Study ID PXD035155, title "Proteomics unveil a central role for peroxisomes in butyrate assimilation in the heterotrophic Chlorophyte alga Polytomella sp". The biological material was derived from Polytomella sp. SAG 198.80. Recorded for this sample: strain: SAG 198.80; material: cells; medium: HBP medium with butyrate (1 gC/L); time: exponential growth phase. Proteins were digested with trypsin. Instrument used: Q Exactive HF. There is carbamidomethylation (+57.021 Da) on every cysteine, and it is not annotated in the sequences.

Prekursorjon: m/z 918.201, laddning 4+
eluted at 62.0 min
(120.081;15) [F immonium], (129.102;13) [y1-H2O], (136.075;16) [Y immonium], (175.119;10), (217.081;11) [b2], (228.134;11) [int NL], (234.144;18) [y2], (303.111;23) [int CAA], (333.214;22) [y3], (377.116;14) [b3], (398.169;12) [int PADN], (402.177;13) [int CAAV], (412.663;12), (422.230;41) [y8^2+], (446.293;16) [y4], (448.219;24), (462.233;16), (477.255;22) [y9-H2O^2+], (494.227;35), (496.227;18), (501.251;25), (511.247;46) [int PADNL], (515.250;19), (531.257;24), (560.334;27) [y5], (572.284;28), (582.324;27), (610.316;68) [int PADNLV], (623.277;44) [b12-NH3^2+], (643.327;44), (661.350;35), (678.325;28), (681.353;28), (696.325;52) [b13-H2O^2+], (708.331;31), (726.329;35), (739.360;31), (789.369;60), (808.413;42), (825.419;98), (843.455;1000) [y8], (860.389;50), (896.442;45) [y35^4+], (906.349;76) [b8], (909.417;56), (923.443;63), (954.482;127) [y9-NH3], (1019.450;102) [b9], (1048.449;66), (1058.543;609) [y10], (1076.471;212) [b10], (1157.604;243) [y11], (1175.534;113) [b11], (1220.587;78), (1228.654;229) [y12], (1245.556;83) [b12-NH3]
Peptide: SECSKGEQLGVSFGAGYIAGVLCAAVSQPADNLVSK
Match confidence: 90%
Mods: only the fixed ones
Source protein: Mitochondrial phosphate carrier protein (PPAR00522_LOCUS16904, A0A7S0V9K2)
Precursor neutral mass: 3668.775 Da
Order not fixed by the main ion series: S4-Q8, S12-A24, S27-Q28, P29-D31, S35-K36